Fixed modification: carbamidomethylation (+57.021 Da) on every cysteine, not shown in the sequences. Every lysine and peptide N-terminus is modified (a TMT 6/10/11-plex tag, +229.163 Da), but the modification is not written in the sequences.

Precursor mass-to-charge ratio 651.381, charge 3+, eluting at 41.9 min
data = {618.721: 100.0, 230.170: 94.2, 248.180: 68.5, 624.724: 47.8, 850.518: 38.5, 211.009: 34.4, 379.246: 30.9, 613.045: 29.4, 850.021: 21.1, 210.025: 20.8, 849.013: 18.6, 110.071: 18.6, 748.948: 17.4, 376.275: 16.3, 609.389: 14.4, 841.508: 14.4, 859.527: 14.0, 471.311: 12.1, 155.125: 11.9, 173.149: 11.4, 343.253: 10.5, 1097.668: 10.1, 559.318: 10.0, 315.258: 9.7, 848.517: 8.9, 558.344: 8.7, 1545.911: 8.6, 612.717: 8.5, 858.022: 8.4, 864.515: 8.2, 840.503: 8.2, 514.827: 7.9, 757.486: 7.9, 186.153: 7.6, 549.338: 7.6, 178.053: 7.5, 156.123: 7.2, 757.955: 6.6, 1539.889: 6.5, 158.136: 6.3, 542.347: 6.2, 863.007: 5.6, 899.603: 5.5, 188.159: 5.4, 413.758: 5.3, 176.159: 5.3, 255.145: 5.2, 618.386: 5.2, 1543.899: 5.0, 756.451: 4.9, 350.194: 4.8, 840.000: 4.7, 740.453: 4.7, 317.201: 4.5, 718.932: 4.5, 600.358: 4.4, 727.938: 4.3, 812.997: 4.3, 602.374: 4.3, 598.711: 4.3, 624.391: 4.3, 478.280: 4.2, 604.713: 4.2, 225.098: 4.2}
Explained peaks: 376.28 -> y1 +K; 757.49 -> y4 +PQR; 379.25 -> y4++; 343.25 -> b1 +L; 471.31 -> b2 +Q; 542.35 -> b3 +A; 899.60 -> b4 +K; 514.83 -> b5++ +E; 740.45 -> y4-NH3; 413.76 -> y5-H3PO4++; 478.28 -> y6-H3PO4++; 756.45 -> y9-H3PO4++; 1097.67 -> b6-H3PO4; 549.34 -> b6-H3PO4++; 315.26 -> a1; 618.72 -> precursor-H3PO4+++; 558.34 -> AKE internal; 230.17 -> intact tag
What it could be:
1) LQAKES[Phospho]PQRK | 99%
Molecular formula: C74[13C]12H150N20[15N]3O25P
Matched intensity: 38%
Backbone bonds with an ion: 7 of 9
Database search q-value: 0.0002
Neutral mass: 1951.121 Da
Order not fixed by the main ion series: P7-R9

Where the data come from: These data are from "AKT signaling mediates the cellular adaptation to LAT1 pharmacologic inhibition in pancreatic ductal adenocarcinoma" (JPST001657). Sample: Homo sapiens. The study asks how pancreatic cancer cells adapt to pharmacologic inhibition of the amino acid transporter LAT1. MIA PaCa-2 cells were treated with the LAT1 inhibitor JPH203, and a second experiment combined it with the AKT inhibitor MK-2206. Each experiment is one TMT-multiplexed set: the phosphoproteomics set was enriched by IMAC and run as several fractions, and the combination set was run as two runs. Peptides were generated by digestion with trypsin. The instrument was Q Exactive.